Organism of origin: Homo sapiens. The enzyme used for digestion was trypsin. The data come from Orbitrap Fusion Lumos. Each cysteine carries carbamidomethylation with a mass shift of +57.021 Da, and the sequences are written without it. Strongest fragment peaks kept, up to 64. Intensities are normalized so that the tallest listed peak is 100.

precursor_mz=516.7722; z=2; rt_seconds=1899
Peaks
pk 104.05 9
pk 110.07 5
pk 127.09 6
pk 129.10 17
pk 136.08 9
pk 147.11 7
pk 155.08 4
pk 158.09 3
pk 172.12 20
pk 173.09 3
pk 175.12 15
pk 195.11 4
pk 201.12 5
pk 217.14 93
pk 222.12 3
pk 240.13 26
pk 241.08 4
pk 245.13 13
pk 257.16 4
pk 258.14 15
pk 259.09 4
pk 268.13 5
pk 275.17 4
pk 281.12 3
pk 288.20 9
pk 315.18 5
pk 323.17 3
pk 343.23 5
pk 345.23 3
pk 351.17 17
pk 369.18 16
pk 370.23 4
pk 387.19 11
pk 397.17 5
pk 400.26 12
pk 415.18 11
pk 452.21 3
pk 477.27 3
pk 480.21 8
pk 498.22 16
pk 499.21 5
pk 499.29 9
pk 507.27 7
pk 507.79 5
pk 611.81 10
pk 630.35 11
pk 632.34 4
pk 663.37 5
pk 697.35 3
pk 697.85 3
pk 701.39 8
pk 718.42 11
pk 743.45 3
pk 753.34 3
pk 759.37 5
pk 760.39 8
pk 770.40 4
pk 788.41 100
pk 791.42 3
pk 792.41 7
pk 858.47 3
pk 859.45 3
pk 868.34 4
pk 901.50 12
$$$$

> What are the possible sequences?
MISATEGPVK [0.99]

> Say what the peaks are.
imm. M (104.05), int GP-CO (127.09), y1-H2O (129.10), y1 (147.11), int GP (155.08), int AT (173.09), int IS (201.12), a2 (217.14), b2 (245.13), y3 (343.23), y4 (400.26), y6 (630.35), y7 (701.39), y8-H2O (770.40), y8 (788.41), y9 (901.50)